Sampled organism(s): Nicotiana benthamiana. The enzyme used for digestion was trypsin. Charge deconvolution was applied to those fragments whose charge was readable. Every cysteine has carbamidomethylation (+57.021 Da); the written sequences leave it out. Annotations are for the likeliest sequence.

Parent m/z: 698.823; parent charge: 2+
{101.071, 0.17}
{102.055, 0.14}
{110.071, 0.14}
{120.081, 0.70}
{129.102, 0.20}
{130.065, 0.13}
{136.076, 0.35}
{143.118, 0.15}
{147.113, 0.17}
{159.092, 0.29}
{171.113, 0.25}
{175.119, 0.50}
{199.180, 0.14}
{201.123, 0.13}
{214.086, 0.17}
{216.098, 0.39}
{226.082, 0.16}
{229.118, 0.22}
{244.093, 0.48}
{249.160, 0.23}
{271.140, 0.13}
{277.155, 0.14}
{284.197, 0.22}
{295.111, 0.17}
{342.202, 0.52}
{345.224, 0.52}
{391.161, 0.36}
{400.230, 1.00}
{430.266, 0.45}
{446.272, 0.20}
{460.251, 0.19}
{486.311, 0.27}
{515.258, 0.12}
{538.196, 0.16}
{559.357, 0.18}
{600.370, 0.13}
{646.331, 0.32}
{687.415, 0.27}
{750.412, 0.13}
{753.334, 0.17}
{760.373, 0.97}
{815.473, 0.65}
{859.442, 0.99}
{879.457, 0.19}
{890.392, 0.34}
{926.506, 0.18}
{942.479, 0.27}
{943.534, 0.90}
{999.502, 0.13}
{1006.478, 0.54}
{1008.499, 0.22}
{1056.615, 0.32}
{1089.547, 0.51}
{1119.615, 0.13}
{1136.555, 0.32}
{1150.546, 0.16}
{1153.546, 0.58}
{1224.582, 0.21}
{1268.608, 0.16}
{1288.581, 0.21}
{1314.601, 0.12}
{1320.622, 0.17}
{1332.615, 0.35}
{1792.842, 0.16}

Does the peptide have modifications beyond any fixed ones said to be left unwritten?
Yes. Modification(s): oxidation on M4.

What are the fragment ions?
175.119 → y1 +R
345.224 → y3 +GL
460.251 → y4 +D
646.331 → y5 +W
760.373 → y6 +N
859.442 → y7 +V
1006.478 → y8 +M(ox)
1153.546 → y9 +F
244.093 → b2 +NE
391.161 → b3 +F
538.196 → b4 +M(ox)
942.479 → y8-CH4SO
1089.547 → y9-CH4SO
226.082 → b2-H2O
216.098 → a2
102.055 → imm E
120.081 → imm F
159.092 → imm W

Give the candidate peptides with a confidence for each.
NEFM(ox)VNWDGLR
Match probability: 0.90
Could also be: none found

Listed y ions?
y1, y3, y4, y5, y6, y7, y8 and y9.

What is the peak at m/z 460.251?
The ion at m/z 460.251 is y4, corresponding to the last 4 residues (DGLR), charge 1+.

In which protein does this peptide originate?
Uncharacterized protein LOC104244168 (LOC104244168, A0A1U7YG86, Nicotiana sylvestris), residues 1070 to 1080; the same sequence is also encoded elsewhere (other genes: 9).

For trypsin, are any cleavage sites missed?
Missed cleavages: none.